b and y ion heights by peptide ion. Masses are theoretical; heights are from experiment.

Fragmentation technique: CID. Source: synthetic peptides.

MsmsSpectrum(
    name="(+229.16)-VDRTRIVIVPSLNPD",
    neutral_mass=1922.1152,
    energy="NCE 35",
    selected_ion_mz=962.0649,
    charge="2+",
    ions=[(329.239, 0.02, "b1"), (345.140, 0.03, "y3"), (444.266, 0.15, "b2"), (458.225, 0.02, "y4"), (535.338, 0.02, "b7^2+"), (545.257, 0.05, "y5"), (591.880, 0.05, "b8^2+"), (600.367, 0.05, "b3"), (641.414, 0.10, "b9^2+"), (642.309, 0.15, "y6"), (689.940, 0.03, "b10^2+"), (701.414, 0.05, "b4"), (733.456, 0.10, "b11^2+"), (740.436, 0.31, "y13^2+"), (741.378, 0.11, "y7"), (789.998, 0.15, "b12^2+"), (797.949, 0.07, "y14^2+"), (847.020, 0.48, "b13^2+"), (854.462, 0.03, "y8"), (857.515, 0.07, "b5"), (895.546, 1.00, "b14^2+"), (1069.668, 0.03, "b7"), (1182.752, 0.05, "b8"), (1222.715, 0.03, "y11"), (1281.820, 0.11, "b9"), (1323.763, 0.05, "y12"), (1479.864, 0.05, "y13"), (1578.989, 0.02, "b12")]
)

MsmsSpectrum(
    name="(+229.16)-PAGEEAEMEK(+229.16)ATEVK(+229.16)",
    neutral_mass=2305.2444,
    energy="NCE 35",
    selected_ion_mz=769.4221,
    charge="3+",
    ions=[(302.697, 0.34, "y3^2+"), (327.223, 0.02, "b1"), (376.276, 0.58, "y1"), (398.260, 0.17, "b2"), (455.282, 0.08, "b3"), (475.344, 0.62, "y2"), (567.368, 0.81, "y6^2+"), (584.324, 0.32, "b4"), (604.387, 0.17, "y3"), (631.890, 0.17, "y7^2+"), (697.410, 0.77, "y8^2+"), (705.434, 0.70, "y4"), (713.367, 0.43, "b5"), (776.472, 0.13, "y5"), (784.404, 0.13, "b6"), (797.450, 0.62, "y10^2+"), (801.416, 0.57, "b11^2+"), (851.940, 0.11, "b12^2+"), (861.971, 0.36, "y11^2+"), (913.446, 0.34, "b7"), (916.461, 1.00, "b13^2+"), (926.492, 0.15, "y12^2+"), (955.003, 0.38, "y13^2+"), (965.995, 0.36, "b14^2+"), (990.522, 0.40, "y14^2+"), (1044.487, 0.19, "b8"), (1133.729, 0.09, "y6"), (1173.530, 0.25, "b9"), (1393.812, 0.04, "y8"), (1601.825, 0.02, "b11"), (1980.036, 0.02, "y14")]
)

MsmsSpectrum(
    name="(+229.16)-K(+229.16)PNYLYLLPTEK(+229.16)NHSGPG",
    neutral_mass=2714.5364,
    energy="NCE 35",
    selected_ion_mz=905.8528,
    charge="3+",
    ions=[(399.766, 0.01, "b3^2+"), (454.204, 0.04, "y5"), (481.297, 0.06, "b4^2+"), (527.778, 0.02, "y8^2+"), (537.839, 0.20, "b5^2+"), (587.428, 0.09, "b1"), (619.371, 0.59, "b6^2+"), (626.828, 0.12, "y10^2+"), (675.913, 1.00, "b7^2+"), (683.370, 0.03, "y11^2+"), (684.481, 0.03, "b2"), (732.455, 0.62, "b8^2+"), (739.912, 0.04, "y12^2+"), (780.981, 0.02, "b9^2+"), (798.524, 0.02, "b3"), (821.444, 0.01, "y13^2+"), (831.505, 0.08, "b10^2+"), (877.986, 0.20, "y14^2+"), (896.026, 0.07, "b11^2+"), (925.505, 0.02, "y7"), (959.517, 0.02, "y15^2+"), (961.587, 0.03, "b4"), (1054.548, 0.05, "y8"), (1065.065, 0.04, "y17^2+"), (1074.671, 0.05, "b5"), (1131.677, 0.06, "b13^2+"), (1155.596, 0.03, "y9"), (1200.206, 0.06, "b14^2+"), (1237.734, 0.04, "b6"), (1243.722, 0.02, "b15^2+"), (1252.648, 0.40, "y10"), (1272.233, 0.01, "b16^2+"), (1350.819, 0.04, "b7"), (1365.732, 0.04, "y11"), (1463.903, 0.11, "b8"), (1478.816, 0.02, "y12"), (1641.880, 0.01, "y13")]
)

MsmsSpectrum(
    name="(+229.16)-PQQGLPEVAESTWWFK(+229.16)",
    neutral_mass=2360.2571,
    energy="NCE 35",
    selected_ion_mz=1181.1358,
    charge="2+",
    ions=[(376.276, 0.16, "y1"), (455.282, 0.14, "b2"), (523.344, 0.26, "y2"), (583.340, 0.28, "b3"), (640.362, 0.56, "b4"), (642.335, 0.03, "y8^2+"), (691.869, 0.02, "y9^2+"), (709.423, 0.36, "y3"), (753.446, 1.00, "b5"), (756.390, 0.01, "y10^2+"), (804.917, 0.02, "y11^2+"), (850.498, 0.07, "b6"), (889.969, 0.02, "y13^2+"), (895.503, 0.22, "y4"), (953.999, 0.02, "y14^2+"), (979.541, 0.31, "b7"), (996.550, 0.11, "y5"), (1078.609, 0.25, "b8"), (1083.583, 0.31, "y6"), (1149.646, 0.87, "b9"), (1212.625, 0.13, "y7"), (1278.689, 0.23, "b10"), (1283.662, 0.27, "y8"), (1365.721, 0.08, "b11"), (1382.731, 0.16, "y9"), (1466.769, 0.08, "b12"), (1511.773, 0.05, "y10"), (1608.826, 0.82, "y11"), (1652.848, 0.08, "b13"), (1721.910, 0.05, "y12"), (1778.932, 0.12, "y13"), (1838.927, 0.08, "b14"), (1906.990, 0.02, "y14"), (1985.996, 0.06, "b15")]
)

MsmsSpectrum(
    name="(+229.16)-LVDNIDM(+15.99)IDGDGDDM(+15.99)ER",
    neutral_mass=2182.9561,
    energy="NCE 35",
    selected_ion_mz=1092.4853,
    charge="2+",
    ions=[(442.323, 0.06, "b2"), (451.197, 0.12, "y3"), (557.350, 0.69, "b3"), (566.224, 0.19, "y4"), (671.393, 0.12, "b4"), (738.272, 0.62, "y6"), (784.477, 0.12, "b5"), (899.504, 0.81, "b6"), (910.321, 1.00, "y8"), (1025.348, 0.12, "y9"), (1046.539, 0.06, "b7"), (1159.623, 0.06, "b8"), (1274.650, 0.81, "b9"), (1285.467, 0.25, "y11"), (1446.698, 0.50, "b11"), (1618.747, 0.12, "b13"), (1627.621, 0.19, "y14"), (1733.774, 0.12, "b14")]
)

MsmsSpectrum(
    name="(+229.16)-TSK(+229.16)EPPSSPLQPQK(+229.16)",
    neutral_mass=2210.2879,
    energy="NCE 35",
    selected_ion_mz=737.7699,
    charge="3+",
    ions=[(301.197, 0.04, "y3^2+"), (331.218, 0.02, "b1"), (376.276, 0.12, "y1"), (388.258, 0.03, "b3^2+"), (452.779, 0.38, "b4^2+"), (470.295, 0.06, "y6^2+"), (501.305, 0.06, "b5^2+"), (504.334, 0.04, "y2"), (513.811, 0.02, "y7^2+"), (549.832, 0.01, "b6^2+"), (593.348, 0.12, "b7^2+"), (601.387, 0.86, "y3"), (605.853, 0.01, "y9^2+"), (636.864, 0.19, "b8^2+"), (654.380, 0.23, "y10^2+"), (685.390, 0.05, "b9^2+"), (718.901, 0.02, "y11^2+"), (729.446, 0.11, "y4"), (741.932, 0.06, "b10^2+"), (775.508, 0.04, "b3"), (805.961, 1.00, "b11^2+"), (842.530, 0.03, "y5"), (854.488, 0.01, "b12^2+"), (897.530, 0.01, "y12^2+"), (904.550, 0.21, "b4"), (918.517, 0.03, "b13^2+"), (939.582, 0.15, "y6"), (941.046, 0.09, "y13^2+"), (1001.603, 0.01, "b5"), (1026.615, 0.07, "y7"), (1113.646, 0.01, "y8"), (1185.688, 0.02, "b7"), (1210.699, 0.02, "y9"), (1272.720, 0.07, "b8"), (1307.752, 0.12, "y10"), (1482.857, 0.02, "b10"), (1610.915, 0.02, "b11")]
)

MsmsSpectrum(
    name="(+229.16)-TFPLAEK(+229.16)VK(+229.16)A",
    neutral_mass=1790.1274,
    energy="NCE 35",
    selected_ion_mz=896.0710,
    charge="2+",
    ions=[(331.218, 0.14, "b1"), (447.313, 0.17, "y2"), (478.286, 0.34, "b2"), (546.381, 0.11, "y3"), (552.363, 0.06, "y6^2+"), (575.339, 0.03, "b3"), (608.905, 0.01, "y7^2+"), (623.384, 0.13, "b7^2+"), (657.431, 0.48, "y8^2+"), (672.918, 0.13, "b8^2+"), (688.423, 0.20, "b4"), (730.966, 0.54, "y9^2+"), (759.460, 0.18, "b5"), (851.547, 0.73, "b9^2+"), (888.503, 0.08, "b6"), (903.639, 0.19, "y4"), (1032.682, 0.22, "y5"), (1103.719, 0.23, "y6"), (1216.803, 0.05, "y7"), (1245.761, 0.13, "b7"), (1313.856, 1.00, "y8"), (1344.829, 0.14, "b8"), (1460.924, 0.22, "y9")]
)

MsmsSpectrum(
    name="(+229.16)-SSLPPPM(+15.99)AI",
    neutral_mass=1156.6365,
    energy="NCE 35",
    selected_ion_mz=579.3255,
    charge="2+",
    ions=[(404.234, 0.02, "b2"), (447.227, 0.02, "y4"), (517.318, 1.00, "b3"), (544.280, 0.04, "y5"), (614.371, 0.04, "b4"), (641.333, 0.98, "y6"), (955.512, 0.02, "b7")]
)

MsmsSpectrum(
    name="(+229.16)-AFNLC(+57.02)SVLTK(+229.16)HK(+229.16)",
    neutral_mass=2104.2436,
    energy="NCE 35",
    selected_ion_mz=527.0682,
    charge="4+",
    ions=[(257.171, 0.06, "y2^2+"), (290.869, 0.01, "y3^3+"), (301.207, 0.02, "b1"), (324.552, 0.06, "y4^3+"), (362.246, 0.11, "y5^3+"), (376.276, 0.12, "y1"), (395.269, 0.09, "y6^3+"), (424.280, 0.12, "y7^3+"), (435.800, 0.20, "y3^2+"), (448.276, 0.05, "b2"), (477.623, 0.13, "y8^3+"), (486.324, 0.71, "y4^2+"), (513.335, 0.41, "y2"), (515.318, 0.11, "y9^3+"), (542.866, 0.56, "y5^2+"), (553.332, 0.92, "y10^3+"), (562.319, 0.42, "b3"), (577.332, 0.09, "b11^3+"), (592.400, 0.31, "y6^2+"), (602.355, 0.02, "y11^3+"), (635.916, 1.00, "y7^2+"), (675.403, 0.32, "b4"), (715.931, 0.35, "y8^2+"), (796.965, 0.08, "b10^2+"), (835.433, 0.06, "b5"), (922.465, 0.06, "b6"), (1021.534, 0.06, "b7")]
)

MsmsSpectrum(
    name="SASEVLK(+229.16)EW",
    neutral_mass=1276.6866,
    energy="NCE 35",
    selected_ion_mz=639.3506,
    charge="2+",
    ions=[(205.097, 0.04, "y1"), (334.140, 0.09, "y2"), (375.151, 0.03, "b4"), (402.744, 0.03, "y4^2+"), (452.279, 0.01, "y5^2+"), (472.784, 0.14, "b7^2+"), (474.219, 0.14, "b5"), (516.800, 0.06, "y6^2+"), (537.306, 1.00, "b8^2+"), (560.316, 0.17, "y7^2+"), (587.304, 0.16, "b6"), (595.835, 0.02, "y8^2+"), (691.398, 0.32, "y3"), (804.482, 0.24, "y4"), (903.550, 0.07, "y5"), (944.561, 0.36, "b7"), (1032.593, 0.01, "y6"), (1073.604, 0.10, "b8"), (1119.625, 0.04, "y7")]
)

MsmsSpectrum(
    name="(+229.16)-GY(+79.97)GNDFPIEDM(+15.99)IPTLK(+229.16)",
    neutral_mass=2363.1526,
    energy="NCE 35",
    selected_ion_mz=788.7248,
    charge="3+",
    ions=[(344.234, 0.14, "y4^2+"), (376.276, 0.34, "y1"), (400.776, 0.02, "y5^2+"), (474.293, 0.03, "y6^2+"), (489.360, 0.06, "y2"), (530.221, 0.02, "b2"), (531.807, 0.02, "y7^2+"), (587.243, 0.04, "b3"), (590.407, 0.04, "y3"), (596.328, 0.04, "y8^2+"), (652.870, 0.02, "y9^2+"), (687.460, 1.00, "y4"), (701.286, 0.17, "b4"), (774.931, 0.07, "y11^2+"), (800.544, 0.04, "y5"), (816.313, 0.07, "b5"), (832.444, 0.02, "y12^2+"), (917.977, 0.01, "y14^2+"), (947.580, 0.02, "y6"), (963.381, 0.50, "b6"), (1039.491, 0.01, "y15^2+"), (1060.434, 0.01, "b7"), (1062.607, 0.03, "y7"), (1173.518, 0.16, "b8"), (1191.649, 0.02, "y8"), (1302.561, 0.05, "b9"), (1401.786, 0.01, "y10"), (1417.587, 0.03, "b10"), (1564.623, 0.01, "b11"), (1677.707, 0.08, "b12")]
)

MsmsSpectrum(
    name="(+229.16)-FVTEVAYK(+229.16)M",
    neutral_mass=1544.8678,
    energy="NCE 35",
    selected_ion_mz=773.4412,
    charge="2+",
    ions=[(377.239, 0.08, "b1"), (476.307, 0.06, "b2"), (507.316, 0.05, "y2"), (577.355, 0.05, "b3"), (585.326, 0.04, "y8^2+"), (670.380, 0.08, "y3"), (698.916, 0.17, "b8^2+"), (706.397, 0.12, "b4"), (741.417, 1.00, "y4"), (805.466, 0.08, "b5"), (840.485, 0.08, "y5"), (876.503, 0.08, "b6"), (969.528, 0.05, "y6"), (1039.566, 0.04, "b7"), (1070.575, 0.12, "y7"), (1169.644, 0.08, "y8")]
)

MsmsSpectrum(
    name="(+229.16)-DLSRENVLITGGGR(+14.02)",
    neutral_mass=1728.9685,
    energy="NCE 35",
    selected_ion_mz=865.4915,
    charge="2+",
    ions=[(345.197, 0.03, "b1"), (458.281, 0.02, "b2"), (461.247, 0.02, "y5"), (545.313, 0.02, "b3"), (574.331, 0.02, "y6"), (578.830, 0.03, "b8^2+"), (593.339, 0.02, "y11^2+"), (635.372, 0.03, "b9^2+"), (636.855, 0.04, "y12^2+"), (685.896, 0.04, "b10^2+"), (687.415, 0.04, "y7"), (693.397, 1.00, "y13^2+"), (701.414, 0.04, "b4"), (714.406, 0.02, "b11^2+"), (742.917, 0.04, "b12^2+"), (771.428, 0.07, "b13^2+"), (786.483, 0.06, "y8"), (830.457, 0.05, "b5"), (900.526, 0.04, "y9"), (944.500, 0.02, "b6"), (1029.569, 0.04, "y10"), (1043.568, 0.01, "b7"), (1156.652, 0.02, "b8"), (1269.736, 0.03, "b9"), (1385.786, 0.01, "y13"), (1541.849, 0.02, "b13")]
)

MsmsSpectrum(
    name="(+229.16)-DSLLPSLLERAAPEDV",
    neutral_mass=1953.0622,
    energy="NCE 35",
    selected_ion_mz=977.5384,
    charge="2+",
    ions=[(345.197, 0.07, "b1"), (432.229, 0.09, "b2"), (459.209, 0.03, "y4"), (545.313, 0.20, "b3"), (658.397, 0.29, "b4"), (677.401, 0.07, "b10^2+"), (712.919, 0.04, "b11^2+"), (748.438, 0.14, "b12^2+"), (757.384, 0.05, "y7"), (796.964, 0.02, "b13^2+"), (842.482, 0.02, "b6"), (861.485, 0.17, "b14^2+"), (886.427, 0.02, "y8"), (918.999, 1.00, "b15^2+"), (955.566, 0.03, "b7"), (999.511, 0.02, "y9"), (1068.650, 0.03, "b8"), (1112.595, 0.02, "y10"), (1197.693, 0.07, "b9"), (1199.627, 0.02, "y11"), (1296.679, 0.44, "y12"), (1409.763, 0.07, "y13"), (1495.868, 0.05, "b12"), (1522.848, 0.02, "y14"), (1609.880, 0.07, "y15")]
)